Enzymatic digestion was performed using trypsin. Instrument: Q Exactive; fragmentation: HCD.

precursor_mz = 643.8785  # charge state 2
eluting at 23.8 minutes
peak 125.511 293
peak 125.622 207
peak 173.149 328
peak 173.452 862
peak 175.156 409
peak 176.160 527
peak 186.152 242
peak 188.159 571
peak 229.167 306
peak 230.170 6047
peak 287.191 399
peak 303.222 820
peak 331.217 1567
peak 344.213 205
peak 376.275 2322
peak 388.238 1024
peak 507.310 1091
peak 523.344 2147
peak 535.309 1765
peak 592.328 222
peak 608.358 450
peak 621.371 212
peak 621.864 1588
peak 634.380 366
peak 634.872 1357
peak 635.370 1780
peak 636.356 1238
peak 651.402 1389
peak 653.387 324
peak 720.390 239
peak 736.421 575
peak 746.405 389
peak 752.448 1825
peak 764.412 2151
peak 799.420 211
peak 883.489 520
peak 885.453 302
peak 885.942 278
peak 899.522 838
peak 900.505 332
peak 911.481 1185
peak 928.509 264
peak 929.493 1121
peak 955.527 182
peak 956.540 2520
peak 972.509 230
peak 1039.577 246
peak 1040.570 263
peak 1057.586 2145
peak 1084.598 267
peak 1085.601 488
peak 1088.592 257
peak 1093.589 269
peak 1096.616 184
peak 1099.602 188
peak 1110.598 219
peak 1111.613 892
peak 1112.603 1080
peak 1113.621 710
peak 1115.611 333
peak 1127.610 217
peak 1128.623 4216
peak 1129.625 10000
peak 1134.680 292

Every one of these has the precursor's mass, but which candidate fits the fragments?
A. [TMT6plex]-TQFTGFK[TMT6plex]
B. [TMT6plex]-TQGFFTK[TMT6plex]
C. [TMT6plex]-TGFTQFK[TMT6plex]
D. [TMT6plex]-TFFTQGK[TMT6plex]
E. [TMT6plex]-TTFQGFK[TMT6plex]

C, i.e. [TMT6plex]-TGFTQFK[TMT6plex].

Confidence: almost certain
Fragment ions: 230.170 whole tag, 956.540 y6, 376.275 y1, 764.412 b5, 523.344 y2, 752.448 y4, 635.370 p-17^2, 535.309 b3, 331.217 b1, 651.402 y3, 634.872 p-18^2, 636.356 b4, 911.481 b6, 507.310 a3, 388.238 b2, 899.522 y5, 303.222 a1, 736.421 a5, 883.489 a6, 608.358 a4, 746.405 b5-18, 634.380 y3-17